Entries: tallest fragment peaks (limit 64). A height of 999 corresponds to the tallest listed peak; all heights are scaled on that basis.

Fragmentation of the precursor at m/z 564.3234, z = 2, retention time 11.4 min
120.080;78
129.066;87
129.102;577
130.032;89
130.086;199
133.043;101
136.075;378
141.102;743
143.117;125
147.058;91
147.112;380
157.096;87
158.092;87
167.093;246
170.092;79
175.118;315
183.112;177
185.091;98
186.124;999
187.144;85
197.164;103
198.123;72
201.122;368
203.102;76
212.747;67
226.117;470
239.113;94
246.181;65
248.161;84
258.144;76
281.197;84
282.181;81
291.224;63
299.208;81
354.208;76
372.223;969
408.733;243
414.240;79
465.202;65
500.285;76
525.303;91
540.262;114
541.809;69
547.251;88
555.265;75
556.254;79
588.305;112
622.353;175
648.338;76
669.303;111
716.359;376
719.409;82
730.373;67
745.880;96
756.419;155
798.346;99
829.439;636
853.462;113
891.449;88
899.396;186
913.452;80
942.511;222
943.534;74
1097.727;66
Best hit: (cam)-KLIGATDPQK (prob. 80%) or K(cam)LIGATDPQK (prob. 5%)
The fragments leave the site open.
Precursor neutral mass: 1126.632 Da
Ion assignments (best match): 186.124 [b1], 372.223 [y3], 829.439 [y8], 129.102 [y1-H2O], 147.112 [y1], 716.359 [y7], 942.511 [y9], 130.086 [y1-NH3], 756.419 [b7], 853.462 [b8], 588.305 [y5], 281.197 [b2-H2O], 282.181 [b2-NH3], 299.208 [b2], 258.144 [y2-NH3]

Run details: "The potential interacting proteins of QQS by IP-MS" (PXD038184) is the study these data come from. The sample originates from Arabidopsis thaliana. Sample conditions: material: anthers; time: flower stage 12-15; extract: immunoprecipitate. Protease for the digest: trypsin. Instrument: LTQ; fragmentation: HCD.